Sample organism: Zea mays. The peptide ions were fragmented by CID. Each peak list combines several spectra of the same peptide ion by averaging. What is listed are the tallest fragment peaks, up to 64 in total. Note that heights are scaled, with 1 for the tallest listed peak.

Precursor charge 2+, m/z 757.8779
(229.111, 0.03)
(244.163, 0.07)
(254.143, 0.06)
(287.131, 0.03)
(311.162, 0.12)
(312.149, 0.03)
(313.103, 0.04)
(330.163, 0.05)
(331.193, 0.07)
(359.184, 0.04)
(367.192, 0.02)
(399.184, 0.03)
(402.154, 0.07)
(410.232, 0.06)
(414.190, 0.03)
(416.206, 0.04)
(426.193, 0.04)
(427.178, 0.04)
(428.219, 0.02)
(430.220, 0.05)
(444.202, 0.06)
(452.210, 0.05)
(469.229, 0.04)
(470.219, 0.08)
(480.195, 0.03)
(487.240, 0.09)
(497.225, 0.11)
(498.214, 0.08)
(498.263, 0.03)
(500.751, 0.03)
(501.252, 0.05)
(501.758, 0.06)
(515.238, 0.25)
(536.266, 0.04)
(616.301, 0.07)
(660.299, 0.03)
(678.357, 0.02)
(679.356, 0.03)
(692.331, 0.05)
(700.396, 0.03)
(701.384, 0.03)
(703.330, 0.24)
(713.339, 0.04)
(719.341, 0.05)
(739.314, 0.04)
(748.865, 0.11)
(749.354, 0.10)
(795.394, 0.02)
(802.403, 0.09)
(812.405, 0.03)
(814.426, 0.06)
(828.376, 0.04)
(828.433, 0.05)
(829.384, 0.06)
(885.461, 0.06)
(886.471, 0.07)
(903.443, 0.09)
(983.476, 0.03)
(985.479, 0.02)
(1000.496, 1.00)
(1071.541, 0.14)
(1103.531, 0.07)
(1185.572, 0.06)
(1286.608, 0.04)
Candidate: LDTNAPTVSWADPK
Match probability: 99%
Elemental formula: C67H103N17O23 | Monoisotopic mass: 1513.7413 Da | Explained intensity: 69% | Backbone bonds with an ion: 11 of 13
Fragment assignments:
(229.111, 0.03) b2
(244.163, 0.07) y2
(254.143, 0.06) n/a
(287.131, 0.03) TNA internal
(311.162, 0.12) n/a
(312.149, 0.03) b3-H2O
(313.103, 0.04) n/a
(330.163, 0.05) b3
(331.193, 0.07) n/a
(359.184, 0.04) y3
(367.192, 0.02) n/a
(399.184, 0.03) n/a
(402.154, 0.07) DTNA internal
(410.232, 0.06) n/a
(414.190, 0.03) n/a
(416.206, 0.04) a4
(426.193, 0.04) b4-H2O
(427.178, 0.04) b4-NH3
(428.219, 0.02) n/a
(430.220, 0.05) y4
(444.202, 0.06) b4
(452.210, 0.05) n/a
(469.229, 0.04) n/a
(470.219, 0.08) n/a
(480.195, 0.03) n/a
(487.240, 0.09) a5
(497.225, 0.11) b5-H2O
(498.214, 0.08) b5-NH3
(498.263, 0.03) n/a
(500.751, 0.03) y9++
(501.252, 0.05) n/a
(501.758, 0.06) n/a
(515.238, 0.25) b5
(536.266, 0.04) y10++
(616.301, 0.07) y5
(660.299, 0.03) n/a
(678.357, 0.02) n/a
(679.356, 0.03) n/a
(692.331, 0.05) y13-H2O++
(700.396, 0.03) n/a
(701.384, 0.03) n/a
(703.330, 0.24) y6
(713.339, 0.04) b7
(719.341, 0.05) n/a
(739.314, 0.04) n/a
(748.865, 0.11) precursor-H2O++
(749.354, 0.10) precursor-NH3++
(795.394, 0.02) b8-NH3
(802.403, 0.09) y7
(812.405, 0.03) b8
(814.426, 0.06) n/a
(828.376, 0.04) n/a
(828.433, 0.05) n/a
(829.384, 0.06) n/a
(885.461, 0.06) n/a
(886.471, 0.07) n/a
(903.443, 0.09) y8
(983.476, 0.03) y9-NH3
(985.479, 0.02) n/a
(1000.496, 1.00) y9
(1071.541, 0.14) y10
(1103.531, 0.07) n/a
(1185.572, 0.06) y11
(1286.608, 0.04) y12